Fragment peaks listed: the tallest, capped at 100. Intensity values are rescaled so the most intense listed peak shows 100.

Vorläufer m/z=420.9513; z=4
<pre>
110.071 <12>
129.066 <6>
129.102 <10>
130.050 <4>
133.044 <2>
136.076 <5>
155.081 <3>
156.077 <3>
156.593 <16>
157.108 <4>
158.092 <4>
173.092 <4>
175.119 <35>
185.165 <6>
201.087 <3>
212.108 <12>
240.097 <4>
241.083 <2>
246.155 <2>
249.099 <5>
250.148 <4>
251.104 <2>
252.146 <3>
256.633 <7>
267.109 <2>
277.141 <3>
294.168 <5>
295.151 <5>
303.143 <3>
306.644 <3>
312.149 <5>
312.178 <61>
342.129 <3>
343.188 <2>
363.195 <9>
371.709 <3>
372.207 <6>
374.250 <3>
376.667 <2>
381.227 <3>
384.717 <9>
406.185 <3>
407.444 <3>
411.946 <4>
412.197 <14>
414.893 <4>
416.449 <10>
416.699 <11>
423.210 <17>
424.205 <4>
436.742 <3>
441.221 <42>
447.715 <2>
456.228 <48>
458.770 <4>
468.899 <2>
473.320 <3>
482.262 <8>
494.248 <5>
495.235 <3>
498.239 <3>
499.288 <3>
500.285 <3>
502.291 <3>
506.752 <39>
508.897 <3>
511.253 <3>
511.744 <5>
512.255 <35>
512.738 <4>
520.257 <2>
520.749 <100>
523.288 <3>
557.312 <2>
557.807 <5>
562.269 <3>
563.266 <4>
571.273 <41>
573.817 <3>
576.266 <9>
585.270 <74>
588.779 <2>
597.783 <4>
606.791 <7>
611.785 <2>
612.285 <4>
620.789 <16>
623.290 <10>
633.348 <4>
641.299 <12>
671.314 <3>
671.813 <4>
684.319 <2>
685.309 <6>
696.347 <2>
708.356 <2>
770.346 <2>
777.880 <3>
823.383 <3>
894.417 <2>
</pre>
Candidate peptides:
#1 RWRPEDAEEAEHR: 99%
Mods: none | Theoretical neutral mass: 1679.7764 Da | Precursor mass error: -0.2 ppm | Explained intensity: 71% | Bond coverage: 10 of 12 | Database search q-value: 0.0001 | Source protein: Histone RNA hairpin-binding protein (SLBP, Q14493) | Organism: Homo sapiens | Order not fixed by the main ion series: P4-E5, D6-A7
Ions assigned:
520.749 → b8²⁺
585.270 → b9²⁺
312.178 → y2
456.228 → b7²⁺
441.221 → y3
175.119 → y1
512.255 → y4
423.210 → y3-H2O
620.789 → b10²⁺
156.593 → y2²⁺
412.197 → b6-NH3²⁺
212.108 → y3-H2O²⁺
110.071 → H immonium
641.299 → y5
416.699 → precursor-NH3⁴⁺
416.449 → precursor-H2O⁴⁺
623.290 → y5-H2O
363.195 → b5²⁺
576.266 → b9-H2O²⁺
482.262 → b3-NH3
256.633 → y4²⁺
685.309 → b11²⁺
294.168 → y2-H2O
295.151 → y2-NH3
511.744 → b8-H2O²⁺
312.149 → y5-H2O²⁺
494.248 → y4-H2O
249.099 → internal EH-H2O
250.148 → b3²⁺
158.092 → y1-NH3
173.092 → internal AE-CO
157.108 → y1-H2O
823.383 → b6-NH3
495.235 → y4-NH3
499.288 → b3
201.087 → internal AE
508.897 → y12³⁺
342.129 → internal PED
447.715 → b7-NH3²⁺
894.417 → b7-NH3
343.188 → b2
267.109 → internal EH
708.356 → b5-NH3
611.785 → b10-H2O²⁺
376.667 → y6-H2O²⁺
770.346 → y6

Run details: This one is from Homo sapiens. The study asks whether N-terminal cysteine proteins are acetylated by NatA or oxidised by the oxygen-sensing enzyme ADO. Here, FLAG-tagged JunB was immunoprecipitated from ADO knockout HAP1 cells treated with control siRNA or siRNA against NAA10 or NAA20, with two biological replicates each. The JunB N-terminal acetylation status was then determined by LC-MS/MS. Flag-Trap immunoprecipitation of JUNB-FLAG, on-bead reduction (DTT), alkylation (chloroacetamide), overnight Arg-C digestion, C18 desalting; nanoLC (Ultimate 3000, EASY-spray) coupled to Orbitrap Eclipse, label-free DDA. Sample details: strain: HAP1; material: cells; genotype: ADO knockout, transfected with JUNB-FLAG plasmid; health: chronic myelogenous leukemia derived cell line; treatment: non-targeting control siRNA; dose: 25 nM siRNA; medium: IMDM; extract: JUNB-FLAG immunoprecipitation (Flag-Trap), Arg-C digest. Mass spectrometer Orbitrap Eclipse, fragmentation HCD.